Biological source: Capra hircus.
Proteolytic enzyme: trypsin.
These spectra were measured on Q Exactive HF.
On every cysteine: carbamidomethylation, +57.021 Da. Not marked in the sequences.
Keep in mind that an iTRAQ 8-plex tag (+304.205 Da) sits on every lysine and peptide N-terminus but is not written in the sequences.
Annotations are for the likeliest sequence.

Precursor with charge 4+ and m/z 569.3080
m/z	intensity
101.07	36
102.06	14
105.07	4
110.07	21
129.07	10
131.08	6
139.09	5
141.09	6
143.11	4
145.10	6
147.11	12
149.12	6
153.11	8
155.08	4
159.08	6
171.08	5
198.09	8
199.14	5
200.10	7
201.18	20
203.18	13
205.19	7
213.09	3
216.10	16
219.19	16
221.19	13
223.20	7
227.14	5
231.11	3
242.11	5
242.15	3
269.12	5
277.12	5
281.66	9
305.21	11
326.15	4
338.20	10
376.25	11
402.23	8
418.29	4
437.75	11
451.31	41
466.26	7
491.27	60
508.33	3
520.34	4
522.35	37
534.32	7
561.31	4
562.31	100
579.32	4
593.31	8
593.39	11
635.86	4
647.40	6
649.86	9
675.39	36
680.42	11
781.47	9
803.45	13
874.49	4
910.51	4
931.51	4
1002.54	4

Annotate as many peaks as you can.
451.31 (y1) | 522.35 (y2) | 593.39 (y3) | 680.42 (y4) | 781.47 (y5) | 910.51 (y6) | 376.25 (b1) | 491.27 (b2) | 562.31 (b3) | 675.39 (b4) | 803.45 (b5) | 874.49 (b6) | 931.51 (b7) | 1002.54 (b8) | 534.32 (a3) | 647.40 (a4) | 129.07 (AG internal) | 131.08 (AS-CO internal) | 159.08 (AS internal) | 198.09 (SQ-H2O internal) | 200.10 (QA internal) | 216.10 (SQ internal) | 277.12 (FE internal) | 101.07 (imm(Q)) | 102.06 (imm(E)) | 305.21 (whole tag)

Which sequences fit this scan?
1) ADALQAGASQFETSAAK (confident)